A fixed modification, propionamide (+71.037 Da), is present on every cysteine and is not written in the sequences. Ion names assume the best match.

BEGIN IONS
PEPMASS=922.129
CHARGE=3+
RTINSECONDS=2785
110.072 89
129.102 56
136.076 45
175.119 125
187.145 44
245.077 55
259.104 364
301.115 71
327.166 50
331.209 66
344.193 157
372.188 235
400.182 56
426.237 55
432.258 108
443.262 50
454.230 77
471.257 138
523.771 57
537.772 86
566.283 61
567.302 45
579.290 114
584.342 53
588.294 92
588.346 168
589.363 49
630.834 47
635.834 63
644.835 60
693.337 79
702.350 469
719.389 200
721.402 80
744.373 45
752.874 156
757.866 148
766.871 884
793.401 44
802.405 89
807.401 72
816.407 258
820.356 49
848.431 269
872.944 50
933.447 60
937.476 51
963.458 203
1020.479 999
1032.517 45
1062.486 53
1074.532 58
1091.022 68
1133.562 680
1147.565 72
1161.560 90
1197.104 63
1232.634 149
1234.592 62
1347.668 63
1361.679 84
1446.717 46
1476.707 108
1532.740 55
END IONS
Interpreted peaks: 175.12 y1 +R, 331.21 y3 +GV, 432.26 y4 +T, 588.35 y6 +GV, 719.39 y7 +M, 848.43 y8 +E, 963.46 y9 +D, 1020.48 y10 +G, 1133.56 y11 +L, 1232.63 y12 +V, 1361.68 y13 +E, 1476.71 y14 +D, 1091.02 y20^2, 1147.57 y21^2 +L, 1197.10 y22^2 +V, 259.10 b3 +SGN, 372.19 b4 +I, 471.26 b5 +V, 584.34 b6 +L, 721.40 b7 +H, 937.48 b9 +TD, 1074.53 b10 +H, 537.77 b10^2, 588.29 b11^2 +T, 644.84 b12^2 +L, 702.35 b13^2 +D, 1532.74 b14 +E, 766.87 b14^2, 816.41 b15^2 +V, 872.94 b16^2 +L, 454.23 b5-NH3, 579.29 b11-H2O^2, 635.83 b12-H2O^2, 757.87 b14-H2O^2, 807.40 b15-H2O^2, 344.19 a4, 443.26 a5, 245.08 int. DE, 110.07 immonium H
Best hit: SGNIVLHTDHTLDEVLGDEMGVTGVR, probability 99%
Mods: none | Elemental formula: C116H190N34O42S | Monoisotopic mass: 2763.3498 Da | Intensity explained: 82% | Bond coverage: 20 of 25 | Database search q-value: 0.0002

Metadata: Digestion enzyme: trypsin. Acquisition was done on Q Exactive.